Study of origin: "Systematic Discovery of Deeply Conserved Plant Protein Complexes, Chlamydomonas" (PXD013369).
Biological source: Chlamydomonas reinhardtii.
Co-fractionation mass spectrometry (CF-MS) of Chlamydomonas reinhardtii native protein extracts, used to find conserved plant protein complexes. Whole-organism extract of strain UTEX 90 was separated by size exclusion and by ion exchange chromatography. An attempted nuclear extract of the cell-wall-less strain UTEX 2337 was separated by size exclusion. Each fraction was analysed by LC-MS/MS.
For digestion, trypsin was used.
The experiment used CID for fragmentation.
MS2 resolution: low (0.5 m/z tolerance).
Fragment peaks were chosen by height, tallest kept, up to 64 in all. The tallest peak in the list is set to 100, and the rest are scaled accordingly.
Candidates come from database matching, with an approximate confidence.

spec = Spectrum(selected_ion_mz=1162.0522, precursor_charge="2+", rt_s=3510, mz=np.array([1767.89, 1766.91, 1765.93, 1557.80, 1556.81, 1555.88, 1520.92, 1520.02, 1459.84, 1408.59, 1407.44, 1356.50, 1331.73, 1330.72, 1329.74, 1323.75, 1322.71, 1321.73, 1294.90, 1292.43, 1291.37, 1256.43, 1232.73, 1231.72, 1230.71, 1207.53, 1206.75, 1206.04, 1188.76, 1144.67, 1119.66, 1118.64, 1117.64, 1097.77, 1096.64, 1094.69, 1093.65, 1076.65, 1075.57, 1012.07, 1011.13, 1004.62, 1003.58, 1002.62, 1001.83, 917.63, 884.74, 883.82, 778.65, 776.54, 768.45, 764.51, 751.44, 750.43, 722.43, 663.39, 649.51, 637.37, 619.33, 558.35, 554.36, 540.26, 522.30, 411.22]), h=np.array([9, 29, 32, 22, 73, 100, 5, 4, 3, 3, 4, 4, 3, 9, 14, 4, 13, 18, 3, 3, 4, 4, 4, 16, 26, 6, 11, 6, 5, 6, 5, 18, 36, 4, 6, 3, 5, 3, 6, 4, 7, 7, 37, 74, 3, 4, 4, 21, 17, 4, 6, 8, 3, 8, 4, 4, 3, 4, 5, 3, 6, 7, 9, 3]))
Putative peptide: EPDSEPLPEVLDPEIEDMIR
Confidence: probable, 90%
Mods: none; Formula: C100H159N23O38S; Monoisotopic mass: 2322.0937 Da; Precursor mass error: -1.7 ppm; Protein: GMP phosphodiesterase delta subunit domain-containing protein (CHLRE_07g356400v5, A8JFW5); Protein positions: 52-71; Taxon: Chlamydomonas reinhardtii; Order not shown by the fragments: E1-E5, P6-L7, P8-E9, P13-E14, E16-R20
Fragment matches: 411.22 (b4-H2O), 540.26 (b5-H2O), 558.35 (b5), 637.37 (b6-H2O), 663.39 (y5), 750.43 (b7-H2O), 768.45 (b7), 776.54 (y6), 778.65 (y13++), 883.82 (y15++), 1002.62 (y8), 1003.58 (y8 M+1), 1075.57 (b10-H2O), 1076.65 (b10-H2O M+1), 1093.65 (b10), 1094.69 (b10 M+1), 1117.64 (y9), 1118.64 (y9 M+1), 1188.76 (b11-H2O), 1206.75 (b11), 1230.71 (y10), 1231.72 (y10 M+1), 1321.73 (b12), 1322.71 (b12 M+1), 1329.74 (y11), 1330.72 (y11 M+1), 1555.88 (y13), 1556.81 (y13 M+1), 1765.93 (y15), 1766.91 (y15 M+1)